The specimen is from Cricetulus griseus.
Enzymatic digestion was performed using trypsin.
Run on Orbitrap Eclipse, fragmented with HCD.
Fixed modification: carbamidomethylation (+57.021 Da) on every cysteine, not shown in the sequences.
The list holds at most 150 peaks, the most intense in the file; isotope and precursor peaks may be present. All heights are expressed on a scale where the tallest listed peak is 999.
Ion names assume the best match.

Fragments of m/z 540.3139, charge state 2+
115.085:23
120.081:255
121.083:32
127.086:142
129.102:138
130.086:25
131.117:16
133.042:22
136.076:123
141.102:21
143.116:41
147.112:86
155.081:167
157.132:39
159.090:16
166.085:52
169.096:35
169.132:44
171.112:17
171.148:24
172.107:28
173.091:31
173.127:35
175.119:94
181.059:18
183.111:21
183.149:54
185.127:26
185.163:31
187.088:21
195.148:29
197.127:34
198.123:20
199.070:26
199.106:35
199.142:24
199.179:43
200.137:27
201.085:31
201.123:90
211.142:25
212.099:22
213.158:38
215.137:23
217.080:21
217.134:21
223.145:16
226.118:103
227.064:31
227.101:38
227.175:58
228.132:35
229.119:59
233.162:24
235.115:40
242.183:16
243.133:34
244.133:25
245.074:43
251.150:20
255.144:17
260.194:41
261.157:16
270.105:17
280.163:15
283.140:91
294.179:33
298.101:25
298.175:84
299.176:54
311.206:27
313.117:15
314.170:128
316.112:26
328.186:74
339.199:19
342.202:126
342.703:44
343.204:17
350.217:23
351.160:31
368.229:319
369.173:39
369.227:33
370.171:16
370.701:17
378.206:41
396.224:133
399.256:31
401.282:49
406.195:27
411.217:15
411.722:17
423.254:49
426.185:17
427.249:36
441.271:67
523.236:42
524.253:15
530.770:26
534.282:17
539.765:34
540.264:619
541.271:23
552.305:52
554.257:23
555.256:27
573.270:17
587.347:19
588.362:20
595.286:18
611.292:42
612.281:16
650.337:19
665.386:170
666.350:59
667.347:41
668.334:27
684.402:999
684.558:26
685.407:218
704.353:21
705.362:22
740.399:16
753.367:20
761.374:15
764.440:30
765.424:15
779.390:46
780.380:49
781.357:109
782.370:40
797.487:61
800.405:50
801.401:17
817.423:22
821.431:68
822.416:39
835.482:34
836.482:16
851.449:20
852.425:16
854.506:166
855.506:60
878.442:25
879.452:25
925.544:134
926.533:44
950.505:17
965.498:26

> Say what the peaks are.
175.119	y1
401.282	y3
587.347	y5
294.179	y5^2+
684.402	y6
797.487	y7
854.506	y8
925.544	y9
155.081	b2
226.118	b3
283.140	b4
396.224	b5
127.086	a2
198.123	a3
255.144	a4
368.229	a5
342.202	int DLL
343.204	int DLL iso1
685.407	y6 iso1
855.506	y8 iso1

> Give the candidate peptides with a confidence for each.
GPAGLPADLLR
How sure: 99%